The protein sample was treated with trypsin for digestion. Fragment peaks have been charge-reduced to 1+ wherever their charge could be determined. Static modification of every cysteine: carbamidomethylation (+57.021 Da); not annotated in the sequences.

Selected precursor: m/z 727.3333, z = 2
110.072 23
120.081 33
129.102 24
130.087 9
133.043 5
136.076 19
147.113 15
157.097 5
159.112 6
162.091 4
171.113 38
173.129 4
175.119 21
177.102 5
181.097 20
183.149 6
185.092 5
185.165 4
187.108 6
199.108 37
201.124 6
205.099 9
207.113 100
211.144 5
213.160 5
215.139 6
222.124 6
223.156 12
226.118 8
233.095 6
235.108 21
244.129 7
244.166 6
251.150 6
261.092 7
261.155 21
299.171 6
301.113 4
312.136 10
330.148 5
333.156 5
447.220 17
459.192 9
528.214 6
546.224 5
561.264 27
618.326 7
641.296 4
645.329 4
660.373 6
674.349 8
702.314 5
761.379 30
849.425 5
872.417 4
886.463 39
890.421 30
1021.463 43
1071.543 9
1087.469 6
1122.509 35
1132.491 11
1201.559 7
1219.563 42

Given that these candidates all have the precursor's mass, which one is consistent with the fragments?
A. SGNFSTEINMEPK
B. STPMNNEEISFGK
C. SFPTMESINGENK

C, that is, SFPTMESINGENK. The matched b and y ions number 2 for A, 1 for B and 11 for C.

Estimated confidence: 99%
Annotated peaks: 207.11: a2, 1021.46: y9, 1219.56: y11, 171.11: int PT-CO, 199.11: int PT, 1122.51: y10, 120.08: immonium F, 890.42: y8, 761.38: y7, 561.26: y5, 129.10: y1-H2O, 261.16: y2, 235.11: b2, 181.10: int PT-H2O, 447.22: y4, 147.11: y1, 312.14: int PTM-H2O, 205.10: int TM-CO, 459.19: int PTME, 130.09: y1-NH3, 674.35: y6, 244.13: y2-NH3, 1201.56: y11-H2O, 261.09: int ME, 201.12: int SI, 233.10: int TM, 330.15: int PTM, 546.22: int PTMES, 301.11: int NGE, 872.42: y8-H2O, 173.13: int SI-CO